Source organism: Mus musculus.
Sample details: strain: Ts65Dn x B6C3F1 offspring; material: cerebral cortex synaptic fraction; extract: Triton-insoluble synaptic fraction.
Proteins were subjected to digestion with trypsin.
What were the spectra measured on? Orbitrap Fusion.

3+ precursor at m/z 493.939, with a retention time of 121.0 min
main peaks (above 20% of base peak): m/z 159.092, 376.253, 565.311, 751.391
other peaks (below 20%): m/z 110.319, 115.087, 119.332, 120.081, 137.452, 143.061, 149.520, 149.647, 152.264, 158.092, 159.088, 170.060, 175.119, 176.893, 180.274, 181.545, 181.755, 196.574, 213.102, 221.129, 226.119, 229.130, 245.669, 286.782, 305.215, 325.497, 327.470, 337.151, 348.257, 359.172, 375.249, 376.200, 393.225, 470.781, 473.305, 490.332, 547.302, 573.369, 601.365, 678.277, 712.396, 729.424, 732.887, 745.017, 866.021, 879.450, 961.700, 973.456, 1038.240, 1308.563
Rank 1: [TMTpro]-APQQWATFAR
Confidence in the match: almost certain
Modified residues: a TMTpro tag on the N-terminus | Elemental formula: C62[13C]7H103N17[15N]2O17 | Calculated monoisotopic mass: 1478.7955 Da | Explained intensity: 73% | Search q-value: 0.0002 | Species: Mus musculus | Measured neutral mass: 1478.795 Da
Matched peaks:
- b1, 376.253
- Imm-W, 159.092
- y5, 565.311
- y6, 751.391
- a1, 348.257
- b3, 601.365
- y1, 175.119
- cleaved tag, 305.215
- internal PQ, 226.119
- b4, 729.424
- y7, 879.450
- y6^2+, 376.200
- y2-NH3, 229.130
- y3, 393.225
- a3, 573.369
- y5-H2O, 547.302
- b4-NH3, 712.396
- b2, 473.305
- y1-NH3, 158.092
- internal WAT, 359.172
- Imm-F, 120.081